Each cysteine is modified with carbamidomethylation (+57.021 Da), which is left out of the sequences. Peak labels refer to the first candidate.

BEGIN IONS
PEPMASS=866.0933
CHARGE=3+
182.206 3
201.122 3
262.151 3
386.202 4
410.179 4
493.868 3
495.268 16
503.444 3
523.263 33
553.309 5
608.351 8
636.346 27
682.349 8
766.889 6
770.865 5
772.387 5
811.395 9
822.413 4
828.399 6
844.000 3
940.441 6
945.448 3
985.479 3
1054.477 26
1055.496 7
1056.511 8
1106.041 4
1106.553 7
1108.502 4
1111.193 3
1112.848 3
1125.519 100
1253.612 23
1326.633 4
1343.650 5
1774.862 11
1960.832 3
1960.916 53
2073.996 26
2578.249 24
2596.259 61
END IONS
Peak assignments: 262.15 = y2, 553.31 = y4, 682.35 = y5, 811.40 = y6, 940.44 = y7, 1054.48 = y8, 1125.52 = y9, 1253.61 = y10, 1774.86 = y15, 945.45 = y16(2+), 1960.92 = y17, 2074.00 = y18, 1106.04 = y19(2+), 828.40 = y22(3+), 201.12 = b2, 386.20 = b4, 523.26 = b5, 636.35 = b6, 822.41 = b8, 985.48 = b9, 1056.51 = b10, 1343.65 = b13, 1108.50 = y9-NH3, 1326.63 = b13-NH3, 495.27 = a5, 608.35 = a6, 2596.26 = p, 410.18 = internal SGQH
Proposed sequence: ISGQHIADYASSLKANEEEYKSR
Chance of being right: 0.99
Modified residues: none
Chemical formula: C111H174N32O40
Error: +0.6 ppm
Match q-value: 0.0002
Protein: Large ribosomal subunit protein uL18 (rpl18p, A0A060HR24)
Species: Nitrososphaera viennensis
Order not fixed by the main ion series: G3-Q4, S11-L13, Y20-K21, S22-R23

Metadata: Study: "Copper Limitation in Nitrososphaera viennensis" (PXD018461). Sample: Nitrososphaera viennensis EN76. The sample: strain: EN76; material: cells; treatment: copper limitation (TETA chelator); time: 13 days; extract: TRIzol protein extract. The digestion used trypsin. Measured on Q Exactive Plus. Processing: isotope clusters collapsed and converted to charge 1; other peaks left as measured.